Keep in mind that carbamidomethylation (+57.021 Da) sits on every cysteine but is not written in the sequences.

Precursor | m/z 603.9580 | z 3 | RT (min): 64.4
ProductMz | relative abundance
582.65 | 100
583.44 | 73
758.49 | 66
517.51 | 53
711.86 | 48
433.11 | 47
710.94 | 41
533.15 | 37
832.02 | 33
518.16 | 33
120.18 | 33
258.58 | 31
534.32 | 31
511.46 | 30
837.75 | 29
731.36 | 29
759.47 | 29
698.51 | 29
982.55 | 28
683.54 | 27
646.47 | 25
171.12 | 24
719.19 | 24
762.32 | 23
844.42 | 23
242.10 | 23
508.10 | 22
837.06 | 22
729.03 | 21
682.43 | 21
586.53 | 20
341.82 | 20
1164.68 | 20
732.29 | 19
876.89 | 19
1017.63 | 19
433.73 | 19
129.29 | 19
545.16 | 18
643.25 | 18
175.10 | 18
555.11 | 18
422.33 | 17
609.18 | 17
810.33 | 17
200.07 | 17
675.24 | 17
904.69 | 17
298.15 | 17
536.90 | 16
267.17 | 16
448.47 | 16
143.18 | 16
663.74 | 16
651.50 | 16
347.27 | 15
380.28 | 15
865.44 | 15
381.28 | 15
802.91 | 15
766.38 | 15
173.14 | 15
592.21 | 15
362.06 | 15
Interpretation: M(+15.99)FDVQREELIWGDR (prob. 0.99)
Chemical formula: C79H120N22O25S
Theoretical neutral mass: 1808.8516 Da
Precursor mass error: +0.3 ppm
Share of listed intensity explained: 30%
Precursor neutral mass: 1808.852 Da
Fragment assignments:
  120.18 F immonium
  175.10 y1
  267.17 a2 or y4(2+)
  347.27 y3
  380.28 y6(2+)
  517.51 b8-H2O(2+)
  533.15 y4
  555.11 y13(3+)
  582.65 b9(2+)
  646.47 y5
  651.50 y10(2+)
  758.49 y12(2+)
  832.02 y13(2+)
  1017.63 y8
  1164.68 b9

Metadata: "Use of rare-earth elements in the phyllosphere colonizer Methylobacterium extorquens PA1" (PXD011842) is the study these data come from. Taxon: Methylorubrum extorquens PA1. The protease used was trypsin. Measured on Orbitrap Fusion (HCD). Fragment m/z values are accurate only to about 0.5.